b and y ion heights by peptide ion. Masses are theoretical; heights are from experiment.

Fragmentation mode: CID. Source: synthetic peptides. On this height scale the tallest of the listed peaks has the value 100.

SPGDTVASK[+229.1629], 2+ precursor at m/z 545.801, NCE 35
1. [185.092]=1 b2
2. [242.114]=4 b3
3. [317.210]=2 y4++
4. [357.140]=23 b4
5. [367.734]=3 y5++
6. [376.276]=36 y1
7. [425.248]=1 y6++
8. [453.758]=8 y7++
9. [458.188]=14 b5
10. [463.308]=52 y2
11. [502.285]=15 y8++
12. [534.345]=100 y3
13. [557.257]=16 b6
14. [628.294]=15 b7
15. [633.413]=28 y4
16. [715.326]=6 b8
17. [734.461]=21 y5
18. [849.488]=5 y6
19. [906.509]=6 y7

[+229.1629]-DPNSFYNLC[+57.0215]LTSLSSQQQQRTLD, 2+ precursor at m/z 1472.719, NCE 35
1. [504.278]=5 y4
2. [556.293]=12 b3
3. [632.336]=5 y5
4. [643.325]=16 b4
5. [760.395]=9 y6
6. [790.393]=31 b5
7. [802.916]=1 y14++
8. [888.453]=13 y7
9. [939.473]=1 y16++
10. [953.457]=41 b6
11. [996.494]=2 y17++
12. [1016.512]=9 y8
13. [1067.500]=72 b7
14. [1103.544]=42 y9
15. [1151.560]=1 y19++
16. [1180.584]=62 b8
17. [1190.576]=100 y10
18. [1195.076]=2 y20++
19. [1299.134]=36 b20++
20. [1300.624]=36 y22++
21. [1303.660]=35 y11
22. [1340.614]=64 b9
23. [1349.658]=38 b21++
24. [1390.692]=85 y12
25. [1406.200]=42 b22++
26. [1453.698]=12 b10
27. [1491.740]=55 y13
28. [1554.746]=29 b11
29. [1604.824]=49 y14
30. [1641.778]=13 b12
31. [1754.862]=14 b13
32. [1764.854]=83 y15
33. [1841.894]=15 b14
34. [1877.939]=40 y16
35. [1928.926]=3 b15
36. [1991.981]=45 y17

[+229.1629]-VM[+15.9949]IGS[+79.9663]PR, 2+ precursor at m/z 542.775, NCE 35
1. [175.119]=18 y1
2. [248.599]=16 y4++
3. [272.172]=100 y2
4. [305.141]=2 y5++
5. [329.239]=4 b1
6. [378.659]=2 y6++
7. [439.170]=8 y3
8. [476.274]=5 b2
9. [496.192]=12 y4
10. [589.358]=6 b3
11. [609.276]=3 y5
12. [646.380]=3 b4
13. [756.311]=2 y6
14. [813.378]=6 b5
15. [910.431]=12 b6

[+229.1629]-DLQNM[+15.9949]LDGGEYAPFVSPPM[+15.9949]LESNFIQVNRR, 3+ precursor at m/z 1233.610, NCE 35
1. [567.312]=4 y9++
2. [858.946]=4 y14++
3. [902.462]=7 y15++
4. [1074.057]=4 y18++
5. [1075.529]=26 b7
6. [1133.617]=4 y9
7. [1189.572]=7 b9
8. [1191.107]=100 y20++
9. [1312.650]=67 y23++
10. [1318.615]=4 b10
11. [1500.223]=4 y26++
12. [1552.715]=7 b12

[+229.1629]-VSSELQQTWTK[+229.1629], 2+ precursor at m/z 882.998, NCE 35
1. [329.239]=34 b1
2. [376.276]=50 y1
3. [416.271]=19 b2
4. [477.323]=67 y2
5. [503.303]=16 b3
6. [631.851]=4 y8++
7. [632.345]=100 b4
8. [663.403]=82 y3
9. [718.883]=5 y10++
10. [745.429]=67 b5
11. [764.450]=81 y4
12. [873.488]=56 b6
13. [892.509]=27 y5
14. [1001.547]=60 b7
15. [1020.568]=46 y6
16. [1102.594]=43 b8
17. [1133.652]=58 y7
18. [1262.694]=16 y8
19. [1288.673]=15 b9
20. [1349.726]=21 y9
21. [1389.721]=19 b10
22. [1436.758]=59 y10

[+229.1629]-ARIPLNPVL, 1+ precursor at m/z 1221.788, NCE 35
1. [442.266]=4 y4
2. [457.308]=45 b2
3. [570.393]=24 b3
4. [652.403]=15 y6
5. [765.487]=8 y7
6. [780.529]=21 b5
7. [894.572]=100 b6
8. [921.588]=13 y8
9. [991.625]=15 b7
10. [1090.693]=100 b8

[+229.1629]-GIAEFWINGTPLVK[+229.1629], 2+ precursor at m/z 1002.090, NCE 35
1. [287.192]=3 b1
2. [376.276]=70 y1
3. [400.276]=13 b2
4. [471.313]=16 b3
5. [475.344]=29 y2
6. [588.428]=6 y3
7. [600.355]=48 b4
8. [685.481]=100 y4
9. [702.416]=5 y10++
10. [747.424]=57 b5
11. [766.937]=3 y11++
12. [786.529]=13 y5
13. [802.456]=6 y12++
14. [843.550]=60 y6
15. [858.998]=13 y13++
16. [933.503]=89 b6
17. [957.593]=100 y7
18. [1046.587]=57 b7
19. [1070.677]=40 y8
20. [1160.630]=44 b8
21. [1217.652]=11 b9
22. [1256.756]=36 y9
23. [1318.699]=51 b10
24. [1403.825]=30 y10
25. [1415.752]=3 b11
26. [1528.836]=13 b12
27. [1532.867]=8 y11
28. [1603.905]=13 y12
29. [1627.905]=29 b13
30. [1716.989]=2 y13